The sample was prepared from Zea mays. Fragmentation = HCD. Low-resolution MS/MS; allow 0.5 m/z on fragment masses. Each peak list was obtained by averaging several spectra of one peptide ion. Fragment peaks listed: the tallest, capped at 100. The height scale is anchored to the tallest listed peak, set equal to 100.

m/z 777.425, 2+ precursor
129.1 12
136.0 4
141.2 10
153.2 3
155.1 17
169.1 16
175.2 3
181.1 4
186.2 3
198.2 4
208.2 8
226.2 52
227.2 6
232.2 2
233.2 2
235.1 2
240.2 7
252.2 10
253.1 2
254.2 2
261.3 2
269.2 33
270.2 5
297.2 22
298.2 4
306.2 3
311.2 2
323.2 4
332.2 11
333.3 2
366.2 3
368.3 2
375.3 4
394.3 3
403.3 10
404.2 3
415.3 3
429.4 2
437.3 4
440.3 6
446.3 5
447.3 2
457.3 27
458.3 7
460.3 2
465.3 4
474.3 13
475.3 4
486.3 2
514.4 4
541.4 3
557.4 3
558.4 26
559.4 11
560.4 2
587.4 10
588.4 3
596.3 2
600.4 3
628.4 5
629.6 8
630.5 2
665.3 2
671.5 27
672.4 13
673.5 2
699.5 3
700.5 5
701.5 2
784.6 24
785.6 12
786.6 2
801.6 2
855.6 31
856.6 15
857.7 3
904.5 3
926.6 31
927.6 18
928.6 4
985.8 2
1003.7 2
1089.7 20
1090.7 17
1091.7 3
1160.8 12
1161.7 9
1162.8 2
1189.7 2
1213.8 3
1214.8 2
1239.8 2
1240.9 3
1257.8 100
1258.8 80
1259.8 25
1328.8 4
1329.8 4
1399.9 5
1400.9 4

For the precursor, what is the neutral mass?
It is 1552.835 Da, since (m/z − 1.00728) × 2 gives that value.

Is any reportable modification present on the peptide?
No, nothing to report.

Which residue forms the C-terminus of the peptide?
R, arginine.

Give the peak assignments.
y1+ = 175.2, y2+ = 232.2, y4+ = 457.3, y5+ = 558.4, y6+ = 671.5, y7+ = 784.6, y8+ = 855.6, y9+ = 926.6, y10+ = 1089.7, y11+ = 1160.8, y12+ = 1257.8, y12++ = 629.6, y13+ = 1328.8, y14+ = 1399.9, y14++ = 700.5, b2+ = 155.1, b3+ = 226.2, b4+ = 297.2, b5+ = 394.3, b6+ = 465.3, b7+ = 628.4, b8+ = 699.5, y4-NH3+ = 440.3, y5-NH3+ = 541.4, y12-H2O+ = 1239.8, b3-H2O+ = 208.2, a3+ = 198.2, a4+ = 269.2, a5+ = 366.2, a6+ = 437.3, a7+ = 600.4, y4+ M+1 = 458.3, y5+ M+1 = 559.4, y6+ M+1 = 672.4, y7+ M+1 = 785.6, y8+ M+1 = 856.6, y9+ M+1 = 927.6, y10+ M+1 = 1090.7, y11+ M+1 = 1161.7, y12+ M+1 = 1258.8, y13+ M+1 = 1329.8, y14+ M+1 = 1400.9

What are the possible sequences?
GPAAPAYAALLTPQGR (firm, 99%)

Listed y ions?
y1, y2, y4, y5, y6, y7, y8, y9, y10, y11, y12, y13 and y14.

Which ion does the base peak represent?
m/z 1257.8 is assigned as y12+, that is, the last 12 residues (PAYAALLTPQGR), charge 1+.